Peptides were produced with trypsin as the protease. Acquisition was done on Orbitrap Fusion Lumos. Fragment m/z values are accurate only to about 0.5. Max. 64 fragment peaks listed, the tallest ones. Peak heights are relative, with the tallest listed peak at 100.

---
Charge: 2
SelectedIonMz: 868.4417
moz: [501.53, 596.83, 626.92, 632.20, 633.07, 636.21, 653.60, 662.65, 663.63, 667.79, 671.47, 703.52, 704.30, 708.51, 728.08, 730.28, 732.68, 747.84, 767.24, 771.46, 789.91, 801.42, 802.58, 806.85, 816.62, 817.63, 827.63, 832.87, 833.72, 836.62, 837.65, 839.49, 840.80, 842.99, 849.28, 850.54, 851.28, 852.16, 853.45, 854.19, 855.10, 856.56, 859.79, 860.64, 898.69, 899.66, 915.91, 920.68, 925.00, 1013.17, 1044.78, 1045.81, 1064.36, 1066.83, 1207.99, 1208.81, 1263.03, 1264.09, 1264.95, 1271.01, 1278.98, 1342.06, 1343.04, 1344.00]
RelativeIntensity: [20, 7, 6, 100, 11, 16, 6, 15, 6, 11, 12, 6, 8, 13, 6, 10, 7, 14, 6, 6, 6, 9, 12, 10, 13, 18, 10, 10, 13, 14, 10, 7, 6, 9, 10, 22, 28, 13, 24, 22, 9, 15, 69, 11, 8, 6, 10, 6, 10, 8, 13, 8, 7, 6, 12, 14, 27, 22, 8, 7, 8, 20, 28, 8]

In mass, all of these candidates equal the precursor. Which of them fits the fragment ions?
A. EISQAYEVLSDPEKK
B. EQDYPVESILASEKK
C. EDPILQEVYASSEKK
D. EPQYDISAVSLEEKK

A

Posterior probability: 99%
Labelled peaks:
y4 501.53
y6 703.52
y12^2 704.30
y13^2 747.84
y7 816.62
precursor-H2O^2 859.79
y8-NH3 898.69
y8 915.91
b8 920.68
y9 1044.78
y9 iso1 1045.81
y10 1207.99
y11 1278.98